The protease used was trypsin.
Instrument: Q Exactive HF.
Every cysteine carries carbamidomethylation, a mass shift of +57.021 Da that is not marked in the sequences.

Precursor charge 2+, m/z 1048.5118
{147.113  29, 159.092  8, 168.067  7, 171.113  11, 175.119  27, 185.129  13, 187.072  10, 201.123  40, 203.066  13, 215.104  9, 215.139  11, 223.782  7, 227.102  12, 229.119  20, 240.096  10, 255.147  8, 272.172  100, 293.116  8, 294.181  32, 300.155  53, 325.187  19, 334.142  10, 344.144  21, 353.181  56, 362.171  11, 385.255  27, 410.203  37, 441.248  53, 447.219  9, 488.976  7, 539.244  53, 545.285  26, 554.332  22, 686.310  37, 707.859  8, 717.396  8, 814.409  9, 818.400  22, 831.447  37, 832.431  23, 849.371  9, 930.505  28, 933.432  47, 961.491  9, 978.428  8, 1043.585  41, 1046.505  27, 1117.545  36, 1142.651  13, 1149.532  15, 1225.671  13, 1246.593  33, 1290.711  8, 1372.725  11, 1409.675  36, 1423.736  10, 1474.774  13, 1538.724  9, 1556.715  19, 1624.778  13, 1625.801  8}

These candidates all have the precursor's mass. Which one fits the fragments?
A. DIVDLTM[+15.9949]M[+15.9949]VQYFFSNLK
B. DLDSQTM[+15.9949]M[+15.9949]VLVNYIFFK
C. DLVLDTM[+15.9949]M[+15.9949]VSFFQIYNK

B: DLDSQTM[+15.9949]M[+15.9949]VLVNYIFFK. Matched fragment ions of the b and y series: 2 for A, 10 for B and 2 for C.

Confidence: 99%
Interpreted peaks:
m/z 147.113: y1
m/z 294.181: y2
m/z 441.248: y3
m/z 554.332: y4
m/z 717.396: y5
m/z 930.505: y7
m/z 1043.585: y8
m/z 1142.651: y9
m/z 229.119: b2
m/z 344.144: b3
m/z 814.409: y6-NH3
m/z 1372.725: y11-CH4SO
m/z 201.123: a2